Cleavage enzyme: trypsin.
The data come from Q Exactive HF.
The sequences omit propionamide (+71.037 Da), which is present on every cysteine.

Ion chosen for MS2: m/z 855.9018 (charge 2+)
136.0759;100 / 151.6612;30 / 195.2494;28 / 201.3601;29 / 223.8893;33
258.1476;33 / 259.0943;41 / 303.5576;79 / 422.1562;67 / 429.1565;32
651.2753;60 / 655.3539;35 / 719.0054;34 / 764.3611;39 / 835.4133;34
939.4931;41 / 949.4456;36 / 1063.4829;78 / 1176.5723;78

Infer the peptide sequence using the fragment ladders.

The neutral mass of the precursor (m/z 855.9018, 2+) is 1709.789 Da.

y-ion series, C-terminus onward, starting at 19.018 (water plus a proton):
y? 651.2753: +632.2575 = residues left unassigned
y? 764.3611: +113.0858 = L/I
y? 835.4133: +71.0522 = A
y? 949.4456: +114.0323 = N
y? 1063.4829: +114.0373 = N
y? 1176.5723: +113.0894 = L/I
Gap from the last y ion to MH+: 534.22 = residues left unassigned

b series, N-terminal residue first, counted from a proton (1.007):
b2 259.0943: +258.0870 = perhaps E + E
b3 422.1562: +163.0619 = Y

The complement of y 1176.5723 lies 113.08 from b 422.1562: L/I

These steps get as far as [gap 258.0870]YLLNNAL[gap 632.2575], leaving the gaps open. I and L are not distinguished.

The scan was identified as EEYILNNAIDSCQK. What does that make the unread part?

The gap of 258.0870 is EE, calculated 258.085.
The gap of 632.2575 is DSC(pam)QK, calculated 632.259.
The whole peptide comes to 1709.793 Da, against 1709.789 measured.

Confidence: 99%
Fragment ions:
651.2753 → y(5)
764.3611 → y(6) +I
835.4133 → y(7) +A
949.4456 → y(8) +N
1063.4829 → y(9) +N
1176.5723 → y(10) +L
259.0943 → b(2) +EE
422.1562 → b(3) +Y
258.1476 → y(2)-NH3
136.0759 → Y immonium